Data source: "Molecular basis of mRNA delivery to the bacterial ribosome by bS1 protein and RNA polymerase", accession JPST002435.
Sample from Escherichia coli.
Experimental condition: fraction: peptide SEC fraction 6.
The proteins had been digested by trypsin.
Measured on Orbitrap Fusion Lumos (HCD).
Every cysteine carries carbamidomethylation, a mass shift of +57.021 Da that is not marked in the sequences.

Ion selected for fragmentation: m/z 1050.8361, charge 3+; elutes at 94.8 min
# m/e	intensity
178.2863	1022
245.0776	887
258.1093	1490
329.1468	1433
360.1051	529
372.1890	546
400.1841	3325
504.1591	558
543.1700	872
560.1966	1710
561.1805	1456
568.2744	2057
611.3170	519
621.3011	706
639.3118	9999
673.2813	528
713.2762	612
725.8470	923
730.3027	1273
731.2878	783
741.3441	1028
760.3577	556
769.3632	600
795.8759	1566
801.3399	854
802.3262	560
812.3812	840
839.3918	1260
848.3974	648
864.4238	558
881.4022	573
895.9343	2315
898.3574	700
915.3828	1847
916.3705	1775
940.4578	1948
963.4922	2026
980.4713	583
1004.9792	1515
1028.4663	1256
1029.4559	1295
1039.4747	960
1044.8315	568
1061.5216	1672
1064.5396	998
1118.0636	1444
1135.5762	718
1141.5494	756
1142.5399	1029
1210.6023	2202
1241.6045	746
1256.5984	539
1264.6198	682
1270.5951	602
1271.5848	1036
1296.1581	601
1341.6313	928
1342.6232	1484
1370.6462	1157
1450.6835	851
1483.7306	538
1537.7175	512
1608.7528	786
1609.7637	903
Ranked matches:
1. AAGEAPAAPQVTAEDASASLAELLNAGLGGSDN[-17.0265]E: medium
Neutral mass: 3149.486 Da
Annotated peaks: 245.0776: y2 | 258.1093: internal-AGE | 329.1468: b4 | 360.1051: y3 | 372.1890: a5 | 400.1841: b5 | 504.1591: y5 | 543.1700: y6-H2O | 561.1805: y6 | 568.2744: b7 | 611.3170: a8 | 621.3011: b8-H2O | 639.3118: b8 | 713.2762: y8-H2O | 731.2878: y8 | 802.3262: y9 | 864.4238: b10 | 898.3574: y10-H2O | 916.3705: y10 | 963.4922: b11 | 1029.4559: y11 | 1044.8315: parent-H2O³⁺ | 1064.5396: b12 | 1135.5762: b13 | 1142.5399: y12 | 1264.6198: b14 | 1271.5848: y13 | 1342.6232: y14 | 1450.6835: b16 | 1537.7175: b17 | 1608.7528: b18 | 1609.7637: b18+i